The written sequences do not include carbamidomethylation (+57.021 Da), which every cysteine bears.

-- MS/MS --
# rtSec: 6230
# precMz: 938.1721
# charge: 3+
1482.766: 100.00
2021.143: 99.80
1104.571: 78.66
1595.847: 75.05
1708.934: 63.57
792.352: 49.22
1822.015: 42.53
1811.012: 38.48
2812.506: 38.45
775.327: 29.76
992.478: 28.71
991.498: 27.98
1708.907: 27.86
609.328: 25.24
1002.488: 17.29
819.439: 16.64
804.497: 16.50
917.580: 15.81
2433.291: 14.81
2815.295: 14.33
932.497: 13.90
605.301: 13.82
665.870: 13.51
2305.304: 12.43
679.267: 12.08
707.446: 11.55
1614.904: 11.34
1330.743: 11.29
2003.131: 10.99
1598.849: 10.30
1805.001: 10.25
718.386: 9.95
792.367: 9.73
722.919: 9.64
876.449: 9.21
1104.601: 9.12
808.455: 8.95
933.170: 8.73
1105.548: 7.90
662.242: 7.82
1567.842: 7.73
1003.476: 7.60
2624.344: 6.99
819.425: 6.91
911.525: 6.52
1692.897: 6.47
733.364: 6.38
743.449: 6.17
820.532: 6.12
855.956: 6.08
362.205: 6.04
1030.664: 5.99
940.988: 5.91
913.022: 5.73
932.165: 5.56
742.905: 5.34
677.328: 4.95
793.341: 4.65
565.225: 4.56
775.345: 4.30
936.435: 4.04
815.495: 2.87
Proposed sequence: SQEYGNIPLPVGNLIIIDGTIGWSGAK, confident
Modified residues: none | Formula: C128H202N32O39 | Calculated monoisotopic mass: 2811.4807 Da | Protein: Baseplate protein J-like barrel domain-containing protein (A0A6M4B7M4) | Order not fixed by the main ion series: S1-Y4, P8-L9, P10-V11, G12-L14, G22-W23, S24-K27
Identified fragments: 362.205: y4+ | 565.225: b5+ | 605.301: y6+ | 609.328: y12++ | 662.242: b6-NH3+ | 665.870: y13++ | 679.267: b6+ | 718.386: y7+ | 775.327: b7-NH3+ | 792.352: b7+ | 819.439: y8+ | 876.449: y9+ | 932.165: precursor-H2O+++ | 932.497: precursor-NH3+++ | 991.498: y10+ | 1002.488: b9+ | 1104.571: y11+ | 1330.743: y13+ | 1482.766: b14+ | 1567.842: a15+ | 1595.847: b15+ | 1614.904: y16+ | 1708.934: b16+ | 1805.001: b17-NH3+ | 1811.012: y18+ | 1822.015: b17+ | 2003.131: y20-H2O+ | 2021.143: y20+ | 2305.304: y23+ | 2433.291: b23-H2O+ | 2812.506: precursor+

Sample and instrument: Digestion of the proteins employed trypsin. Acquisition instrument: timsTOF HT.